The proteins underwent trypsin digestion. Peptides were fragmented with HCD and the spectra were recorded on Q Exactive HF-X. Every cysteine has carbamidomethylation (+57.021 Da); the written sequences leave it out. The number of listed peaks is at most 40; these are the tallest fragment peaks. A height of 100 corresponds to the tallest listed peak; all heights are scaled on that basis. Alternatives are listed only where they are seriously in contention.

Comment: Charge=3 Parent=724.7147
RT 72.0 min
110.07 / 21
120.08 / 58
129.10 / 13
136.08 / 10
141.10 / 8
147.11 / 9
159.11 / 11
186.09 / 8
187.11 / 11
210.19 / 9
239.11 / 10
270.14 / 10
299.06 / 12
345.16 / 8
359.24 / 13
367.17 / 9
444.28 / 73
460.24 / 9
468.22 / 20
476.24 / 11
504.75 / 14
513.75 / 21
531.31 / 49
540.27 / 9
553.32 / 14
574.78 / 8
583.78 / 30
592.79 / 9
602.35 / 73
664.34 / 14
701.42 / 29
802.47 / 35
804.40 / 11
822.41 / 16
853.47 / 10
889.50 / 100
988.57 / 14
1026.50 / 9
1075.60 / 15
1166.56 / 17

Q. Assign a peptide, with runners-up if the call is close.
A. TQHTPVGTFGASVSTVASPSLK, probability 0.99

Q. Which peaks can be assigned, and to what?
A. 110.07 is immonium H; 120.08 is immonium F; 129.10 is y1-H2O; 147.11 is y1; 159.11 is int. SV-CO; 187.11 is int. SV; 239.11 is int. HT; 367.17 is b3; 444.28 is y4; 468.22 is b4; 476.24 is b9-H2O^2; 504.75 is b10-H2O^2; 513.75 is b10^2; 531.31 is y5; 540.27 is b11-H2O^2; 583.78 is b12-H2O^2; 592.79 is b12^2; 602.35 is y6; 664.34 is b6; 701.42 is y7; 802.47 is y8; 804.40 is b8-H2O; 822.41 is b8; 889.50 is y9; 988.57 is y10; 1026.50 is b10; 1075.60 is y11; 1166.56 is b12-H2O

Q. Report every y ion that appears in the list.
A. y1, y4, y5, y6, y7, y8, y9, y10 and y11.

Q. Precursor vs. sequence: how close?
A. Calculated m/z 724.7147 implies an error of 0.0 ppm.

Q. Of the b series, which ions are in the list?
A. b3, b4, b6, b8, b10 and b12.